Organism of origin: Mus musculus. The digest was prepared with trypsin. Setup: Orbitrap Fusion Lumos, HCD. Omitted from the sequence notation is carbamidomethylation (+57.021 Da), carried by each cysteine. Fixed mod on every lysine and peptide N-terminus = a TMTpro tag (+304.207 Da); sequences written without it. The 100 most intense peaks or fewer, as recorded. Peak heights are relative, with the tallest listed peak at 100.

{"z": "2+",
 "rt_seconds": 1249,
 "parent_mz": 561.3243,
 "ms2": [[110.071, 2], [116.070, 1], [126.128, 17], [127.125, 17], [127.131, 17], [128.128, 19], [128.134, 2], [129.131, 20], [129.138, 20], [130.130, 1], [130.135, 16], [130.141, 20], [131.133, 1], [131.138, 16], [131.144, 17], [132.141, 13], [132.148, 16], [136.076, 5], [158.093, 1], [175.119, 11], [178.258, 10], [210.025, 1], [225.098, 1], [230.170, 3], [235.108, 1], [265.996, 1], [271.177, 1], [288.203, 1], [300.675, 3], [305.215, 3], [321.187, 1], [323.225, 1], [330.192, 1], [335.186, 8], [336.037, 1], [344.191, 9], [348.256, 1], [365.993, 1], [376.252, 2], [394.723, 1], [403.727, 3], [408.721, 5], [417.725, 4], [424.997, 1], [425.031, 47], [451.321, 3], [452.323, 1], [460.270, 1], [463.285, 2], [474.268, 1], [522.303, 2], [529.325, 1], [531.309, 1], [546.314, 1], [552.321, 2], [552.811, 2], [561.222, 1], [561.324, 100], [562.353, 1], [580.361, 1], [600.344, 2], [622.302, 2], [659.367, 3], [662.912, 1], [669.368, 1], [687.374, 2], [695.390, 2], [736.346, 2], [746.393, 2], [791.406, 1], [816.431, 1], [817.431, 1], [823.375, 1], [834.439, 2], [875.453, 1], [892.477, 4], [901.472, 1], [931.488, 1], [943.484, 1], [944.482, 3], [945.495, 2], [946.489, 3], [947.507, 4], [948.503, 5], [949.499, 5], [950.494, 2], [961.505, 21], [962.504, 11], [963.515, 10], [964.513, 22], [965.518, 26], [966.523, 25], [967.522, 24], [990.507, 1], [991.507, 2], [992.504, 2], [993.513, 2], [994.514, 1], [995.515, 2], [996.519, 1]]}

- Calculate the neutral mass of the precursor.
  The neutral mass is 1120.634 Da, from (m/z − 1.00728) × 2.

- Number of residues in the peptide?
  It contains 7 residues.

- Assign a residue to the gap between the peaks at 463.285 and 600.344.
  Gap of 137.059 observed, consistent with residue mass 137.059 for histidine (H).

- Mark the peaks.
  y1 +R (175.12); y2 +L (288.20); y4 +SF (522.30); y5 +H (659.37); y6 +S (746.39); b1 +A (376.25); b2 +S (463.29); b3 +H (600.34); b4 +S (687.37); b4++ (344.19); b5 +F (834.44); b5++ (417.73); b6++ +L (474.27); y1-NH3 (158.09); y2-NH3 (271.18); b4-H2O (669.37); b4-H2O++ (335.19); b5-H2O (816.43); b5-H2O++ (408.72); a1 (348.26); prec-H2O++ (552.32); prec-NH3++ (552.81); prec++ (561.32); imm(H) (110.07); whole tag (305.22); reporter ion (126.13); reporter ion (127.13); reporter ion (127.13); reporter ion (128.13); reporter ion (128.13); reporter ion (129.13); reporter ion (129.14); reporter ion (130.13); reporter ion (130.14); reporter ion (130.14); reporter ion (131.13); reporter ion (131.14); reporter ion (131.14); reporter ion (132.14); reporter ion (132.15); b5-H2O isotope (817.43)

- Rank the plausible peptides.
  ASHSFLR [very high]
Likely also present: SDDNSYDEK (3+), giving y1 (451.32); y2 (580.36); b3 (622.30); y3 (695.39); b4 (736.35); b5 (823.38)